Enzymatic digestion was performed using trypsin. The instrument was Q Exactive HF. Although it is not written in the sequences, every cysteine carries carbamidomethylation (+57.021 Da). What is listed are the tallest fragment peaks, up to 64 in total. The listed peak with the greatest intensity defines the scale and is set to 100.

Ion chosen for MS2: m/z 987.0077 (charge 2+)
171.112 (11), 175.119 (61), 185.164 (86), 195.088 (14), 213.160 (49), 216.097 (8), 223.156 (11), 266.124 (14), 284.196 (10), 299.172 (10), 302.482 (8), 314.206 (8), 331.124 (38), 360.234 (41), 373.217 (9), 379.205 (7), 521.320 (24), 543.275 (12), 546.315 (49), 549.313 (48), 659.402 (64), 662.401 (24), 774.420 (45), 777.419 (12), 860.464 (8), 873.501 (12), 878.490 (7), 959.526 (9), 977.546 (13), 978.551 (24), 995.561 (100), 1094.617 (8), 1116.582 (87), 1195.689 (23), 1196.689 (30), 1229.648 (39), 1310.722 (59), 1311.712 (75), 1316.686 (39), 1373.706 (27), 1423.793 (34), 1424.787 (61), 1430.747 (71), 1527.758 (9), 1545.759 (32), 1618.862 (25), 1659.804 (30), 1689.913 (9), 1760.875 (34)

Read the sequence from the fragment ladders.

For the precursor at m/z 987.0077 in charge state 2+, the neutral mass is 1972.001 Da.

y series, C-terminal residue first, counted from water plus a proton (19.018):
y1 175.119: +156.101 = R
y3 360.234: +185.115 = a mass that would fit G + K
y4 546.315: +186.081 = W
y5 659.402: +113.087 = L/I
y6 774.420: +115.018 = D
y7 873.501: +99.081 = V
y9 1116.582: +243.081 = a mass that would fit D + Q, or E + N, or G + W
y10 1229.648: +113.066 = L/I
y11 1316.686: +87.038 = S
y12 1373.706: +57.020 = G
y13 1430.747: +57.041 = G
y14 1545.759: +115.012 = D
y15 1659.804: +114.045 = N
Gap between the last y ion and the whole peptide (MH+): 313.20 = an unresolved gap

b series (read from the N-terminus; start 1.007, a proton):
b2 213.160: +212.153 = a mass that would fit L/I + V
b3 314.206: +101.046 = T
b5 543.275: +229.069 = a mass that would fit D + N

Partial sequence: [gap 212.153]TNDGGSL[gap 243.081]VDLW[gap 185.115]R. L stands for leucine or isoleucine, which have the same mass.

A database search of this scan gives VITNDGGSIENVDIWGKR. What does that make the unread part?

- VI: calculated 212.152, observed 212.153
- EN: calculated 243.086, observed 243.081
- GK: calculated 185.116, observed 185.115
Peptide mass: 1972.001 Da (calculated).

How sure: confident
Fragment annotation: y1+ 175.12 | a2+ 185.16 | b2+ 213.16 | int. TN 216.10 | b3+ 314.21 | int. TND 331.12 | y3+ 360.23 | b5+ 543.28 | y4+ 546.32 | y5+ 659.40 | y6+ 774.42 | y7+ 873.50 | y9+ 1116.58 | y10+ 1229.65 | y11+ 1316.69 | y12+ 1373.71 | y13+ 1430.75 | y14-H2O+ 1527.76 | y14+ 1545.76 | y15+ 1659.80 | y16+ 1760.88
Likely interfering peptide: VAIAGHIDTVPINANLPTR [z=2] - b2+ 171.11 | b3+ 284.20 | y3+ 373.22 | b6+ 549.31 | b7+ 662.40 | b8+ 777.42 | y9+ 995.56 | y13+ 1423.79